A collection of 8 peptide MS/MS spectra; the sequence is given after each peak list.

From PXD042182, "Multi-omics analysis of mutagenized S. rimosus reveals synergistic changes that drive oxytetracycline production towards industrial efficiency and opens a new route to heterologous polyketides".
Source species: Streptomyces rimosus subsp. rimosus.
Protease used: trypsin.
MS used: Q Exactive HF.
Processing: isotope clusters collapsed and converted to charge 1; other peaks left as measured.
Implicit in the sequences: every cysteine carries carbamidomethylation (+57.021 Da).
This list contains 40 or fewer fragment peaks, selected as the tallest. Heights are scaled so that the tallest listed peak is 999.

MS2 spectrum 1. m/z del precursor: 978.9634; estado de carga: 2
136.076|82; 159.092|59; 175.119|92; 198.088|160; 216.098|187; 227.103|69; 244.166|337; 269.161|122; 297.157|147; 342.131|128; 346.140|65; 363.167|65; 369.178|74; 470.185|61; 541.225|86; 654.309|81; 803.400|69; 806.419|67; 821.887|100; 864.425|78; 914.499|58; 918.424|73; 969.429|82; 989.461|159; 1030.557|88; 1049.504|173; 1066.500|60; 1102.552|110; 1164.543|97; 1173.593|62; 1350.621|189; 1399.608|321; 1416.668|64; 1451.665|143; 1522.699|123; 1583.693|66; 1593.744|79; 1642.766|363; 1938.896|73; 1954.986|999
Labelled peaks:
| m/z | ion |
|---|---|
| 244.166 | y2+ |
| 803.400 | y7+ |
| 918.424 | y8+ |
| 989.461 | y9+ |
| 1102.552 | y10+ |
| 1173.593 | y11+ |
| 1416.668 | y13+ |
| 1642.766 | y15+ |
| 821.887 | y15++ |
| 216.098 | b3+ |
| 198.088 | b3-H2O+ |
| 297.157 | b4-H2O+ |
| 342.131 | PED internal |
| 541.225 | PEDQA internal |
| 654.309 | PEDQAL internal |
Proposed peptide: GASVPEDQALADELMADPK - 0.99
Mass error: -1.2 ppm; Explained intensity: 39%; Backbone bonds with an ion: 9 of 18; Neutral mass: 1955.912 Da; Residues the ladder does not order: G1-S3, P5-E6, D7-Q8, E13-D17, P18-K19

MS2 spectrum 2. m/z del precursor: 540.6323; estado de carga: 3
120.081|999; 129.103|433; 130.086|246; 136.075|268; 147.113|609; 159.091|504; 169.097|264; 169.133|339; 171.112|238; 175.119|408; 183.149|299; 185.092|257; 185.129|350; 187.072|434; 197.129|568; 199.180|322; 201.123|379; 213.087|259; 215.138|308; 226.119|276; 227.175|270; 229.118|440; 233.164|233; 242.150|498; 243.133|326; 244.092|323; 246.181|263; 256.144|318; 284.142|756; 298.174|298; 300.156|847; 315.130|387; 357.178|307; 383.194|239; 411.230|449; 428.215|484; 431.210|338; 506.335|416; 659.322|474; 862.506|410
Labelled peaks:
| m/z | ion |
|---|---|
| 147.113 | y1+ |
| 246.181 | y2+ |
| 506.335 | y4+ |
| 862.506 | y7+ |
| 229.118 | b2+ |
| 659.322 | b5+ |
| 129.103 | y1-H2O+ |
| 130.086 | y1-NH3+ |
| 201.123 | a2+ |
| 298.174 | a3+ |
| 357.178 | DQL internal |
| 431.210 | PWF internal |
| 120.081 | Imm-F |
| 159.091 | Imm-W |
Proposed peptide: IDPWFVDQLFLVK - 0.99
Mass error: -0.5 ppm; Explained intensity: 39%; Backbone bonds with an ion: 6 of 12; Neutral mass: 1618.875 Da; Residues the ladder does not order: I1-D2, P3-F5, D7-L9, F10-L11

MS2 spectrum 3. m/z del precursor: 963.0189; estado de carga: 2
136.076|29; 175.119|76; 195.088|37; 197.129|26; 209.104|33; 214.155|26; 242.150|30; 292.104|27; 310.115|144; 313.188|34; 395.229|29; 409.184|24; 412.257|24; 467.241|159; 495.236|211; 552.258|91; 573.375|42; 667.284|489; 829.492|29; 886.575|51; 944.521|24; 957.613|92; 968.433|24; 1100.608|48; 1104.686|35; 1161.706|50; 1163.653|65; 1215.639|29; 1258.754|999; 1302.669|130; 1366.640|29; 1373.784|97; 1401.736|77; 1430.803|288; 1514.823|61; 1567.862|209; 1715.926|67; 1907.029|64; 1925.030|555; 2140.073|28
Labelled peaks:
| m/z | ion |
|---|---|
| 175.119 | y1+ |
| 573.375 | y5+ |
| 886.575 | y8+ |
| 957.613 | y9+ |
| 1104.686 | y10+ |
| 1161.706 | y11+ |
| 1258.754 | y12+ |
| 1373.784 | y13+ |
| 1430.803 | y14+ |
| 1567.862 | y15+ |
| 495.236 | b4+ |
| 552.258 | b5+ |
| 667.284 | b6+ |
| 968.433 | b9+ |
| 467.241 | a4+ |
| 1925.030 | p+ |
| 195.088 | HG internal |
| 310.115 | HGD internal |
| 409.184 | VHGD internal |
Proposed peptide: [-17.0265]-QFVHGDPGFATLVTLALR - 0.99
Mass error: +1.3 ppm; Explained intensity: 80%; Backbone bonds with an ion: 10 of 17; Neutral mass: 1924.023 Da; Residues the ladder does not order: Q1-V3, T11-V13, T14-L17

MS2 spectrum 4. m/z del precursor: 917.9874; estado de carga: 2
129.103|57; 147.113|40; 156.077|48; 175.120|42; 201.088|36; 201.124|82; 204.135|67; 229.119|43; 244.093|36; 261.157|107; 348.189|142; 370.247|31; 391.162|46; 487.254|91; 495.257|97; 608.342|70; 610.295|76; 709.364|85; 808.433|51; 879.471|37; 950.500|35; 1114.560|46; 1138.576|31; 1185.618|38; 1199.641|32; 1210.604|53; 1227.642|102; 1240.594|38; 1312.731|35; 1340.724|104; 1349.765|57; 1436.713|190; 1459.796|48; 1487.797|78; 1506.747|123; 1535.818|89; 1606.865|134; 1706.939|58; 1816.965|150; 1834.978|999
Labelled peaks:
| m/z | ion |
|---|---|
| 147.113 | y1+ |
| 204.135 | y2+ |
| 261.157 | y3+ |
| 348.189 | y4+ |
| 495.257 | y5+ |
| 608.342 | y6+ |
| 1349.765 | y12+ |
| 1535.818 | y14+ |
| 1606.865 | y15+ |
| 229.119 | b2+ |
| 1114.560 | b10+ |
| 1227.642 | b11+ |
| 1340.724 | b12+ |
| 1487.797 | b13+ |
| 129.103 | y1-H2O+ |
| 1210.604 | b11-NH3+ |
| 201.124 | a2+ |
| 1199.641 | a11+ |
| 1312.731 | a12+ |
| 1459.796 | a13+ |
| 1834.978 | p+ |
Proposed peptide: EVAGEFERPVILFSGGK - 0.99
Mass error: -1.2 ppm; Explained intensity: 67%; Backbone bonds with an ion: 10 of 16; Neutral mass: 1833.960 Da; Residues the ladder does not order: E1-V2, G4-E5, F6-V10

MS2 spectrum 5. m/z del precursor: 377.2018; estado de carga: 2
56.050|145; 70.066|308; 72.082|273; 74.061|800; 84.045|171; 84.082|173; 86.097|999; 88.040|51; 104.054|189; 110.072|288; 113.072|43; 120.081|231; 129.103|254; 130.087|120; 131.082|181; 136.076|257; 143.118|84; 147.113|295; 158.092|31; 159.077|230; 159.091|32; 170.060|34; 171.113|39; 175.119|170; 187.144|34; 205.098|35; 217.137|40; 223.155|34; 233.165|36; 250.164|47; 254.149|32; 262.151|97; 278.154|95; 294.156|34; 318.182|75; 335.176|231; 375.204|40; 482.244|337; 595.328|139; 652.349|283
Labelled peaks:
| m/z | ion |
|---|---|
| 147.113 | y1+ |
| 278.154 | y2+ |
| 335.176 | y3+ |
| 482.244 | y4+ |
| 595.328 | y5+ |
| 652.349 | y6+ |
| 159.077 | b2+ |
| 129.103 | y1-H2O+ |
| 130.087 | y1-NH3+ |
| 254.149 | b3-H2O+ |
| 74.061 | a1+ |
| 131.082 | a2+ |
| 143.118 | GL-CO internal |
| 171.113 | GL internal |
| 205.098 | FG internal |
| 318.182 | GLF internal |
| 375.204 | GLFG internal |
| 84.082 | Imm-K-NH3 |
| 86.097 | Imm-L/I |
| 104.054 | Imm-M |
| 120.081 | Imm-F |
Proposed peptide: TGLFGMK - 0.99
Mass error: -0.1 ppm; Explained intensity: 70%; Backbone bonds with an ion: 6 of 6; Neutral mass: 752.389 Da; Residues the ladder does not order: none

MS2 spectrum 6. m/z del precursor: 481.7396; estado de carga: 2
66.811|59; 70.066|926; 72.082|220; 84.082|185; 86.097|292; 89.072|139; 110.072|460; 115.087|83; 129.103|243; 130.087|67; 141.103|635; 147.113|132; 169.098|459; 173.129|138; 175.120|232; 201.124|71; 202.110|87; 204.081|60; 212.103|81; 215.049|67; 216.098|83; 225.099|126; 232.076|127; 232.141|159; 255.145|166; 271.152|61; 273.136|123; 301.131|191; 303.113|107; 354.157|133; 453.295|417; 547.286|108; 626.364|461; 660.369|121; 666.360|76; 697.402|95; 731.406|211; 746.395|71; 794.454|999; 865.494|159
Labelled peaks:
| m/z | ion |
|---|---|
| 175.120 | y1+ |
| 232.141 | y2+ |
| 547.286 | y5+ |
| 660.369 | y6+ |
| 731.406 | y7+ |
| 232.076 | b2+ |
| 303.113 | b3+ |
| 216.098 | y4-NH3++ |
| 204.081 | a2+ |
| 72.082 | Imm-V |
| 86.097 | Imm-L/I |
Proposed peptide: ACALVTDGR - 0.99
Mass error: -0.5 ppm; Explained intensity: 20%; Backbone bonds with an ion: 5 of 8; Neutral mass: 961.465 Da; Residues the ladder does not order: A1-C2, V5-D7

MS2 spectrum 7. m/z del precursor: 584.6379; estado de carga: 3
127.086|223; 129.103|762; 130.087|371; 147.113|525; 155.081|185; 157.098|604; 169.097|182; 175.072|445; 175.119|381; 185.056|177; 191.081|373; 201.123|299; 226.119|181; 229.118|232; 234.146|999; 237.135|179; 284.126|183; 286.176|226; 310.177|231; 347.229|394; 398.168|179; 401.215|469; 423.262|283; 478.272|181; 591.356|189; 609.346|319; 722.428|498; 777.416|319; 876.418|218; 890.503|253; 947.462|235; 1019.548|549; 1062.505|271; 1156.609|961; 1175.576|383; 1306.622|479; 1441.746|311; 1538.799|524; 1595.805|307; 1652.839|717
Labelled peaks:
| m/z | ion |
|---|---|
| 147.113 | y1+ |
| 234.146 | y2+ |
| 347.229 | y3+ |
| 478.272 | y4+ |
| 591.356 | y5+ |
| 777.416 | y7+ |
| 890.503 | y8+ |
| 1019.548 | y9+ |
| 1156.609 | y10+ |
| 1441.746 | y13+ |
| 1538.799 | y14+ |
| 1595.805 | y15+ |
| 1652.839 | y16+ |
| 157.098 | b2+ |
| 130.087 | y1-NH3+ |
| 129.103 | a2+ |
| 127.086 | GP-CO internal |
| 155.081 | GP internal |
| 169.097 | PA internal |
| 201.123 | IS internal |
| 226.119 | GPA internal |
| 229.118 | DL internal |
| 237.135 | VH internal |
| 284.126 | PAD internal |
Proposed peptide: VGGPADVHELADLMISK - 0.99
Mass error: -0.3 ppm; Explained intensity: 65%; Backbone bonds with an ion: 13 of 16; Neutral mass: 1750.892 Da; Residues the ladder does not order: A5-V7, A11-D12

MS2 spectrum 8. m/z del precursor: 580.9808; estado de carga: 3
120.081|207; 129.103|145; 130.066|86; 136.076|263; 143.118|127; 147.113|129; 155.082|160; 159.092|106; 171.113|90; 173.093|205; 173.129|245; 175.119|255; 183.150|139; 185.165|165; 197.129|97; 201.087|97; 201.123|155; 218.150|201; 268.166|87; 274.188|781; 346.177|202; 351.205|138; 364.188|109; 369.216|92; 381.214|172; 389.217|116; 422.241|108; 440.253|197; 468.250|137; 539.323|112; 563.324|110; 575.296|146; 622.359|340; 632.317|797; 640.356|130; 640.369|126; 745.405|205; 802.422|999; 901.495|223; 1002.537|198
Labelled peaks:
| m/z | ion |
|---|---|
| 175.119 | y1+ |
| 274.188 | y2+ |
| 389.217 | y3+ |
| 575.296 | y4+ |
| 632.317 | y5+ |
| 745.405 | y6+ |
| 802.422 | y7+ |
| 901.495 | y8+ |
| 1002.537 | y9+ |
| 201.087 | b2+ |
| 468.250 | b5+ |
| 173.093 | a2+ |
| 440.253 | a5+ |
| 143.118 | GL-CO internal |
| 155.082 | PG internal |
| 171.113 | GL internal |
| 173.129 | VT-CO internal |
| 201.123 | VT internal |
| 268.166 | PGL internal |
| 369.216 | PGLT internal |
| 539.323 | PGLTAV internal |
| 159.092 | Imm-W |
Proposed peptide: EAPGLTAVTVGLGWDVR - 0.99
Mass error: -0.0 ppm; Explained intensity: 66%; Backbone bonds with an ion: 11 of 16; Neutral mass: 1739.921 Da; Residues the ladder does not order: E1-A2, P3-L5, T6-V8